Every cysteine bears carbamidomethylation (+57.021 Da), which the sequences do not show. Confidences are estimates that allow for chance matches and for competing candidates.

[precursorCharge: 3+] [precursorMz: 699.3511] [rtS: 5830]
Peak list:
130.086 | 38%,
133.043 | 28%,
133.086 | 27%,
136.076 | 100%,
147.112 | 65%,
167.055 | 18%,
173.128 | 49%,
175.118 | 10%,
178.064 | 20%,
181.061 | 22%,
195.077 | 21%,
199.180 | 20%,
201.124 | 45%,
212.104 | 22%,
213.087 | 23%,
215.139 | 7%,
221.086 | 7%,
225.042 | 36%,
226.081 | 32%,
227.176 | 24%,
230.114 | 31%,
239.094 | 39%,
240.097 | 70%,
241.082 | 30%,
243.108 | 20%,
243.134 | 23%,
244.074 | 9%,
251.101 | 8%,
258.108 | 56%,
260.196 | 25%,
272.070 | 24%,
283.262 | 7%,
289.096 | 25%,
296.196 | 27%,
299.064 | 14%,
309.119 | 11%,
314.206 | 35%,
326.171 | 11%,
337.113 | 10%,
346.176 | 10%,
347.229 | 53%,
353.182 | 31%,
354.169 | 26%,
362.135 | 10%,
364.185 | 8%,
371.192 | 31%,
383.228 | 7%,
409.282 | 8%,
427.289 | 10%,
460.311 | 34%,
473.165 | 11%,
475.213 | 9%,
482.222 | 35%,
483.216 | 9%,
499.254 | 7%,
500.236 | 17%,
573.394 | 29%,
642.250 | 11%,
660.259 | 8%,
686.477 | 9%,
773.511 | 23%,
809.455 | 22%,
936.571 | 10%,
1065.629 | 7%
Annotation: 136.076 -> immonium Y; 240.097 -> b2-H2O; 147.112 -> y1; 258.108 -> b2; 347.229 -> y3; 173.128 -> int. SL-CO; 201.124 -> int. SL; 130.086 -> y1-NH3; 314.206 -> int. SLL; 482.222 -> b4-H2O; 460.311 -> y4; 353.182 -> b3-H2O; 230.114 -> a2; 371.192 -> b3; 241.082 -> b2-NH3; 573.394 -> y5; 133.043 -> immonium C(cam); 296.196 -> int. SLL-H2O; 354.169 -> b3-NH3; 260.196 -> y2; 289.096 -> int. CQ; 227.176 -> int. LL; 243.134 -> int. EI; 773.511 -> y7; 199.180 -> int. LL-CO; 243.108 -> int. QN; 500.236 -> b4; 642.250 -> b5-H2O; 427.289 -> int. SLLL; 936.571 -> y8; 346.176 -> int. YSL-H2O; 686.477 -> y6; 251.101 -> int. YS; 660.259 -> b5; 364.185 -> int. YSL; 215.139 -> int. EI-CO; 1065.629 -> y9
Match: QEIECQNQEYSLLLSIK picked at isotope +1
Confidence in the match: fairly high
Modifications: only the fixed ones; Chemical formula: C90H147N23O32S; Calculated monoisotopic mass: 2094.0303 Da; Protein match: Keratin, type I cytoskeletal 9 (KRT9, P35527); Location: 428-444; Organism: Homo sapiens; Residues whose order the peaks leave open: Q1-E2, Q6-Q8

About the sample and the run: Origin (species): Homo sapiens. Label-free shotgun proteomics of aqueous humor from patients with cataract, glaucoma, and pseudoexfoliation syndrome, comparing protein profiles between eye conditions. Twenty-nine samples were each injected about three times. Aqueous humor proteins digested for shotgun proteomics; label-free LC-MS/MS on a Q Exactive; MaxQuant search and label-free quantitation. Conditions of this sample: material: aqueous humor; method: label-free shotgun LC-MS/MS, Q Exactive. The peptides come from proteins digested with trypsin. Fragmentation | HCD.